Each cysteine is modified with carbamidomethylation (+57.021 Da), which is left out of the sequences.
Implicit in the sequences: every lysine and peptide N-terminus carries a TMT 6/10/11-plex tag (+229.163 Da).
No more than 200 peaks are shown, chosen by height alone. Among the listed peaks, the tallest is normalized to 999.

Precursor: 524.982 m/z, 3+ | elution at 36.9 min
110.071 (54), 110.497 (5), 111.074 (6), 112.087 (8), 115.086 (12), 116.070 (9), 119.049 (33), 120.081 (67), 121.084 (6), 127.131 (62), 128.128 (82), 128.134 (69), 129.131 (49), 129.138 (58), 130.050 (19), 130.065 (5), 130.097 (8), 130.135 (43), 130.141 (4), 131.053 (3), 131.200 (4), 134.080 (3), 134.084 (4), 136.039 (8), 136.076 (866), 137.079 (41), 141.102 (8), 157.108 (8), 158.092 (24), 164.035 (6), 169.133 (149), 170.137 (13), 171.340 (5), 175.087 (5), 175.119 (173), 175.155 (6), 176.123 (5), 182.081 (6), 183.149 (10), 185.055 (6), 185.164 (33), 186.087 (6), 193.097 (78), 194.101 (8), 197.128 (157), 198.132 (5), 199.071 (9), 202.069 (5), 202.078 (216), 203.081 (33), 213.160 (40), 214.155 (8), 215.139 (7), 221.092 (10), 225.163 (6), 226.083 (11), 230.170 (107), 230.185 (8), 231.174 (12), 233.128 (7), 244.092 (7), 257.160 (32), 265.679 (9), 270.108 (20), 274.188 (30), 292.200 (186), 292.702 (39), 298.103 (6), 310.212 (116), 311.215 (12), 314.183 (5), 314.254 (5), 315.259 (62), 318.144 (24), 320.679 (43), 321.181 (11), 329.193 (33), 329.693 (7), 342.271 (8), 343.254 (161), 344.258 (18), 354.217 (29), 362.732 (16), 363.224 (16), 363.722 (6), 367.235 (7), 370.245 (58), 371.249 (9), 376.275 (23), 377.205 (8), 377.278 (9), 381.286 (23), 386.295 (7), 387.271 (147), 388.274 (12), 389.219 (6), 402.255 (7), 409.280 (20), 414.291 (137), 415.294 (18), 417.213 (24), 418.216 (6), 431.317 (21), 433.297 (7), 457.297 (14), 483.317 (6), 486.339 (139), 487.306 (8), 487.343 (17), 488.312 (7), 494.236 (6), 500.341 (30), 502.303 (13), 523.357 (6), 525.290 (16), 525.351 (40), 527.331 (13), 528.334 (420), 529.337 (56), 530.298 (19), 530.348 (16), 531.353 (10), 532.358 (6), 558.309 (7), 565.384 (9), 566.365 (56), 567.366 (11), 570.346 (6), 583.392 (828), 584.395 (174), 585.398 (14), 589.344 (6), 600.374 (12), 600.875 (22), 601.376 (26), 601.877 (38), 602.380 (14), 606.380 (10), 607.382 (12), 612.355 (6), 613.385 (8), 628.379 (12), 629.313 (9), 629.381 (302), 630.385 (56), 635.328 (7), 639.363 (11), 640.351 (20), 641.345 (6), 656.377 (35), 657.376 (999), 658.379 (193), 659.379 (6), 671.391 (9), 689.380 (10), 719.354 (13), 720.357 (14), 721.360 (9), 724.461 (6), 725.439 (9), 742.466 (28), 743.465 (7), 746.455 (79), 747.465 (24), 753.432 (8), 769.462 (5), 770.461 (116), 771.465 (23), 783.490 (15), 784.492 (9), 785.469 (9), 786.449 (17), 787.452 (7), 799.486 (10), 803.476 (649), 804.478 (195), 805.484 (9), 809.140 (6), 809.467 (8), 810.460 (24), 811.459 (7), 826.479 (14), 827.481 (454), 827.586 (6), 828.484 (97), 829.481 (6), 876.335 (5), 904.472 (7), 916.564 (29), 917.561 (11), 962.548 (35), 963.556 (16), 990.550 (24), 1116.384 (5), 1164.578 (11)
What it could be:
1) IANEIGYPVLVR (0.99)
Modified residues: only the fixed ones
Elemental formula: C70[13C]4H122N17[15N]O19
Theoretical neutral mass: 1571.9238 Da
Cleavages seen: 11 of 11
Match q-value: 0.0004
Residues the ladder does not order: none
Annotation: 175.12 = y1; 274.19 = y2; 387.27 = y3; 486.34 = y4; 583.39 = y5; 292.20 = y5^2; 746.46 = y6; 803.48 = y7; 916.56 = y8; 343.25 = b1; 414.29 = b2; 528.33 = b3; 657.38 = b4; 770.46 = b5; 827.48 = b6; 990.55 = b7; 157.11 = y1-H2O; 158.09 = y1-NH3; 257.16 = y2-NH3; 370.25 = y3-NH3; 566.37 = y5-NH3; 786.45 = y7-NH3; 639.36 = b4-H2O; 640.35 = b4-NH3; 753.43 = b5-NH3; 810.46 = b6-NH3; 315.26 = a1; 386.30 = a2; 500.34 = a3; 629.38 = a4; 742.47 = a5; 799.49 = a6; 962.55 = a7; 169.13 = internal PV-CO; 185.16 = internal VL-CO; 186.09 = internal AN; 193.10 = internal GY-CO; 197.13 = internal PV; 213.16 = internal VL; 221.09 = internal GY; 226.08 = internal NE-H2O; 244.09 = internal NE; 310.21 = internal PVL; 318.14 = internal GYP; 409.28 = internal PVLV; 417.21 = internal GYPV; 112.09 = immonium R-NH3; 136.08 = immonium Y; 230.17 = tag ion; 127.13 = reporter; 128.13 = reporter; 128.13 = reporter; 129.13 = reporter; 129.14 = reporter; 130.14 = reporter; 130.14 = reporter; 137.08 = immonium Y 13C; 170.14 = internal PV-CO 13C; 176.12 = y1 13C; 194.10 = internal GY-CO 13C; 198.13 = internal PV 13C; 231.17 = tag ion 13C; 292.70 = y5^2 13C; 311.22 = internal PVL 13C; 344.26 = b1 13C; 371.25 = y3-NH3 13C; 388.27 = y3 13C; 415.29 = b2 13C; 418.22 = internal GYPV 13C; 487.34 = y4 13C; 529.34 = b3 13C; 567.37 = y5-NH3 13C; 584.40 = y5 13C; 585.40 = y5 13C2; 630.39 = a4 13C; 658.38 = b4 13C; 659.38 = b4 13C2; 743.47 = a5 13C; 747.47 = y6 13C; 771.47 = b5 13C; 787.45 = y7-NH3 13C; 804.48 = y7 13C; 805.48 = y7 13C2; 811.46 = b6-NH3 13C; 828.48 = b6 13C; 829.48 = b6 13C2; 917.56 = y8 13C; 963.56 = a7 13C

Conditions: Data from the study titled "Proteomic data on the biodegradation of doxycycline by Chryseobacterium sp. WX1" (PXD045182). Species of origin: Chryseobacterium sp. P567. Experimental condition: strain: WX1; material: cells; time: 24 h; medium: doxycycline degradation medium. The sample was digested using trypsin. Precursors were fragmented using HCD; instrument: Orbitrap Exploris 480.